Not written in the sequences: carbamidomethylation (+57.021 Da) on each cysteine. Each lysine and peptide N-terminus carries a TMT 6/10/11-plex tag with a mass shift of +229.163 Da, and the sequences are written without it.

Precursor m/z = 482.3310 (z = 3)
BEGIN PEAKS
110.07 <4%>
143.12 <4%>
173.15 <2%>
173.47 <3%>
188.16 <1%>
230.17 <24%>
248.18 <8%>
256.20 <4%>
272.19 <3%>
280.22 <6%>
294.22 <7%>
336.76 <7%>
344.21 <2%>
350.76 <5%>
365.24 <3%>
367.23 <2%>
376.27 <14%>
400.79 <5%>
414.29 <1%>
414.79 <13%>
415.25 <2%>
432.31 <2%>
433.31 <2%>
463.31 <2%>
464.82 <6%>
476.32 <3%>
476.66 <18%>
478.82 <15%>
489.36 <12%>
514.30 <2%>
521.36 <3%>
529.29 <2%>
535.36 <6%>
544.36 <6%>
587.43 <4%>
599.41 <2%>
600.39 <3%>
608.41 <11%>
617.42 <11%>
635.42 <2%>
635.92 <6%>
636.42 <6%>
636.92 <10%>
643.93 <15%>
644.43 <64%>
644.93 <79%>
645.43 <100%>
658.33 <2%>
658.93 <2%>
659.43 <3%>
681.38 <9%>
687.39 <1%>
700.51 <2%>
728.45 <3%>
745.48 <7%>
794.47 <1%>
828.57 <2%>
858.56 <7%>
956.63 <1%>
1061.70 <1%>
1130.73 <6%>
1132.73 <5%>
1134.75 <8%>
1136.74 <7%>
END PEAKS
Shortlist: {"KLNAAIK": "40%", "KINAALK": "40%"}
Neutral mass: 1443.971 Da
Identified fragments for the leading candidate: [(230.17, "whole tag"), (476.66, "parent-NH3 3+"), (478.82, "b5 2+"), (376.27, "y1"), (489.36, "y2"), (858.56, "y6"), (294.22, "b1 2+"), (745.48, "y5"), (535.36, "b6 2+"), (350.76, "b2 2+"), (587.43, "b1"), (476.32, "parent-H2O 3+"), (728.45, "y5-NH3"), (272.19, "y3-NH3 2+"), (700.51, "b2"), (956.63, "b5")]

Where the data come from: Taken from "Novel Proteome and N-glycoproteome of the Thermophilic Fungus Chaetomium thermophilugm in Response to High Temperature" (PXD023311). Biological source: Thermochaetoides thermophila. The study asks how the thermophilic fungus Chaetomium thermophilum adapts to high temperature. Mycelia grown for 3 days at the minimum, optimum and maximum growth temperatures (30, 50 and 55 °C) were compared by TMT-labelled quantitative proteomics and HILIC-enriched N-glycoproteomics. Recorded for this sample: strain: CGMCC 3.17990; material: mycelium; medium: CCM medium; time: 3 days growth; temperature: 30, 50 and 55 °C mixed in one TMT set; fraction: 14. The protease used was trypsin. MS/MS on Q Exactive Plus, fragmentation by HCD.